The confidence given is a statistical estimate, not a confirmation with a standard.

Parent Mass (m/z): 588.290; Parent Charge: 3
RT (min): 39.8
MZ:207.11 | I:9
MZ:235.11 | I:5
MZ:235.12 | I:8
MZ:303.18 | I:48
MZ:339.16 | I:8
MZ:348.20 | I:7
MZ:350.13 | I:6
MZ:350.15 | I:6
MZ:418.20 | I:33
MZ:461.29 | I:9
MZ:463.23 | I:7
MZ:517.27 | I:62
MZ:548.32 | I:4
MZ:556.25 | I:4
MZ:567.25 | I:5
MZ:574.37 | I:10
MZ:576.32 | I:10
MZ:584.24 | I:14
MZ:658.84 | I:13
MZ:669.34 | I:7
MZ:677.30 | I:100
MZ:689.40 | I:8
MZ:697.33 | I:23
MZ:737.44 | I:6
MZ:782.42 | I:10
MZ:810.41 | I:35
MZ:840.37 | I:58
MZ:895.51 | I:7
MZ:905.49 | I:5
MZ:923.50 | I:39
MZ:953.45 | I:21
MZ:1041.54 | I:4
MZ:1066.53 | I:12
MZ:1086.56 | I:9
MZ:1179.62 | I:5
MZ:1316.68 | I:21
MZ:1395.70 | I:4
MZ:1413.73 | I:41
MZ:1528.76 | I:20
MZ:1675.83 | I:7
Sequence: SFDPHLILYC[Carbamidomethyl]VDQR - 99%
PTMs: carbamidomethylation on C10
Calculated monoisotopic mass: 1761.8508 Da
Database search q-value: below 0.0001
Protein's organism: Caulobacter vibrioides
Precursor neutral mass: 1761.848 Da
Interpreted peaks: {"207.11": "a2", "235.11": "b2", "235.12": "internal-PH", "303.18": "y2", "339.16": "y5 2+", "348.20": "internal-PHL", "350.13": "b3", "350.15": "internal-DPH", "418.20": "y3", "461.29": "internal-PHLI", "463.23": "internal-DPHL", "517.27": "y4", "556.25": "a5", "574.37": "internal-PHLIL", "584.24": "b5", "658.84": "y10 2+", "669.34": "a6", "677.30": "y5", "697.33": "b6", "782.42": "a7", "810.41": "b7", "840.37": "y6", "895.51": "a8", "905.49": "b8-H2O", "923.50": "b8", "953.45": "y7", "1066.53": "y8", "1086.56": "b9", "1179.62": "y9", "1316.68": "y10", "1413.73": "y11", "1528.76": "y12", "1675.83": "y13"}

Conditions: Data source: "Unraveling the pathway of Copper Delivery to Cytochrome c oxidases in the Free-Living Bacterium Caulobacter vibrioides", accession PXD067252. Source organism: Caulobacter vibrioides NA1000. Experimental condition: strain: NA1000; material: whole cells. Protease used: trypsin. The instrument was timsTOF Pro.